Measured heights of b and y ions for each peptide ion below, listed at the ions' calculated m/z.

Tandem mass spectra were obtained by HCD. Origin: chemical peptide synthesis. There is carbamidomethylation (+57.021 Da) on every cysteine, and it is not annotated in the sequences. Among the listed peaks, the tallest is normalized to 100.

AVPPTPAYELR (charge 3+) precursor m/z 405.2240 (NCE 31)
171.113 40 b2
175.119 47 y1
268.166 3 b3
288.203 76 y2
290.658 6 y4^2
374.703 40 y6^2
417.246 52 y3
522.280 7 y9^2
580.309 100 y4
651.346 70 y5
748.399 59 y6
849.446 6 y7
946.499 3 y8

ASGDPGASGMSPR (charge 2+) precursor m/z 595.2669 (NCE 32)
159.076 23 b2
175.119 4 y1
216.098 5 b3
272.172 4 y2
331.125 25 b4
359.204 9 y3
428.178 3 b5
430.208 100 y9^2
485.199 5 b6
487.722 3 y10^2
490.244 4 y4
547.266 19 y5
556.236 6 b7
634.298 32 y6
705.335 13 y7
762.356 29 y8
859.409 98 y9
974.436 3 y10
1031.458 7 y11

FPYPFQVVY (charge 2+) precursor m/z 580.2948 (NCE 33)
182.081 100 y1
245.128 11 b2
281.150 25 y2
408.192 17 b3
505.245 14 b4
652.313 27 b5
780.372 79 b6
879.440 63 b7
978.508 14 b8

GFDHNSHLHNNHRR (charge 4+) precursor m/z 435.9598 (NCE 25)
417.216 42 y6^2
428.885 12 y10^3
473.758 41 y7^2
474.572 31 y11^3
512.914 100 y12^3
523.234 19 b9^2
585.803 14 y9^2
642.824 37 y10^2
1170.599 16 y9

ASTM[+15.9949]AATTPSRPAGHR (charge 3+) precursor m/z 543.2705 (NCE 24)
159.076 6 b2
175.119 3 y1
260.124 2 b3
347.199 1 y6^2
390.715 1 y7^2
407.159 10 b4
439.241 20 y8^2
440.236 1 y4
478.197 12 b5
489.765 20 y9^2
540.289 66 y10^2
546.261 1 b11^2
549.234 6 b6
575.807 84 y11^2
611.326 100 y12^2
650.281 2 b7
684.844 46 y13^2
727.346 2 b15^2
735.368 22 y14^2
751.329 1 b8
778.884 3 y15^2

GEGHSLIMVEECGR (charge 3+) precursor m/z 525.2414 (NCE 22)
175.119 5 y1
232.140 11 y2
325.632 3 y5^2
392.171 17 y3
413.200 20 b8^2
440.686 22 y7^2
462.734 23 b9^2
521.214 51 y4
527.255 12 b10^2
581.268 4 b6
650.256 100 y5
694.352 49 b7
749.325 48 y6
825.392 63 b8
880.365 16 y7
924.461 20 b9